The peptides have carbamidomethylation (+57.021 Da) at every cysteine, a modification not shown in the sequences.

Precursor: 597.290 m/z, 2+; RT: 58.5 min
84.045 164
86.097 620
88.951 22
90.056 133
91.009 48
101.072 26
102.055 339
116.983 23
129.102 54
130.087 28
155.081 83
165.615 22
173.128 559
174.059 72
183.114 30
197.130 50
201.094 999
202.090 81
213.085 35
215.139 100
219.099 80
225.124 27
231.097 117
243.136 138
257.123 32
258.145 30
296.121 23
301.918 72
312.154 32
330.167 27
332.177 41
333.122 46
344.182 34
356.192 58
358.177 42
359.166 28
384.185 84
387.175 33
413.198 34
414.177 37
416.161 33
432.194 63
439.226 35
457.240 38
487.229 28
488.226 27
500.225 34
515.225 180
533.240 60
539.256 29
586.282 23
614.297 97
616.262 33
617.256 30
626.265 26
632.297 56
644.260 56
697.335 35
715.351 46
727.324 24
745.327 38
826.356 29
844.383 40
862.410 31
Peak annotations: immonium L/I at 86.097, a2 at 173.128, immonium E at 102.055, b6-H2O at 515.225, immonium E-H2O at 84.045, y1 at 90.056, b7-H2O at 614.297, b5-H2O at 384.185, y2 at 219.099, b6 at 533.240, b7 at 632.297, int GSGM at 333.122, b8-H2O at 715.351, y3 at 332.177, b9-H2O at 844.383, int TEI at 344.182, int VTE-H2O at 312.154, b9 at 862.410, b2-H2O at 183.114, b3 at 258.145, int VTE at 330.167
Interpretation: TVGSGMVTEIEA 99%
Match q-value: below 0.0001; Source protein: Elongation factor Tu (tuf, P64030); Protein positions: 387-398; Order taken from the database: T1-G3, S4-M6, T8-E9

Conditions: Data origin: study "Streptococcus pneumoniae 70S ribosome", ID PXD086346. The sample analysed here came from Streptococcus pneumoniae TIGR4. Sample details: strain: TIGR4; material: purified 70S ribosome; genotype: wild type; extract: in-gel trypsin digest, three gel slices. The proteins had been digested by trypsin. For these measurements the instrument was Q Exactive HF.